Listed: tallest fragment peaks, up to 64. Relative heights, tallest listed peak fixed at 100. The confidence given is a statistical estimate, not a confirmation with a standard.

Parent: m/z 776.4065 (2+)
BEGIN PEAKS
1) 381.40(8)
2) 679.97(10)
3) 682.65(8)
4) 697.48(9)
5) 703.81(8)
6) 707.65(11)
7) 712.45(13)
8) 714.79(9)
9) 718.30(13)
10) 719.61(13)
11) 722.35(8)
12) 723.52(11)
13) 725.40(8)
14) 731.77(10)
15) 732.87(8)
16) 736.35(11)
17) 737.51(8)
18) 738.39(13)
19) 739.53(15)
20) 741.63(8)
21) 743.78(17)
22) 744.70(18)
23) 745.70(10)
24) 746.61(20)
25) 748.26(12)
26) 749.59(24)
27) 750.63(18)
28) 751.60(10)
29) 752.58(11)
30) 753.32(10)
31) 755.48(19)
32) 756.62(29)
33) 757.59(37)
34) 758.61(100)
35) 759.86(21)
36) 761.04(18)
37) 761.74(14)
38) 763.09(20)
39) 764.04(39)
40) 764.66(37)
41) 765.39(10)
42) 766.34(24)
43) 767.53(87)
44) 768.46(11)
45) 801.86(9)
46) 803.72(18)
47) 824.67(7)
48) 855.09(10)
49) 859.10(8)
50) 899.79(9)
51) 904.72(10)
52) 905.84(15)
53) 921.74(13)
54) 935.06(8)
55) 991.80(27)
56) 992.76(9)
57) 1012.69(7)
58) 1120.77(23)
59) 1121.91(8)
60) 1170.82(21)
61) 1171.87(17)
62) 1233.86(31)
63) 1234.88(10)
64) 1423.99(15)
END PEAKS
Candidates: {"KW[Trp->Kynurenin]IESTGVENIGSK": "90%"}
PTMs: oxidation to kynurenine on W2 | Backbone bonds with an ion: 8 of 13 | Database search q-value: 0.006 | Observed mass: 1550.798 Da | Residues whose order the peaks leave open: E9-K14
Matched peaks: 746.61 = y7, 803.72 = y8, 904.72 = y9, 991.80 = y10, 1120.77 = y11, 1233.86 = y12, 1423.99 = y13, 749.59 = b6, 905.84 = b8, 767.53 = precursor-H2O++, 992.76 = y10 13C, 1121.91 = y11 13C, 1234.88 = y12 13C

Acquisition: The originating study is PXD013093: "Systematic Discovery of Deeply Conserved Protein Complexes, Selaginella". The biological material was derived from Selaginella moellendorffii. Sample details: run type: fraction series; material: green tissue; extract: native protein extract, size exclusion chromatography; fraction: SEC fraction 20. For digestion, trypsin was used. Recorded on Orbitrap Fusion Lumos. Low-resolution MS/MS; allow 0.5 m/z on fragment masses.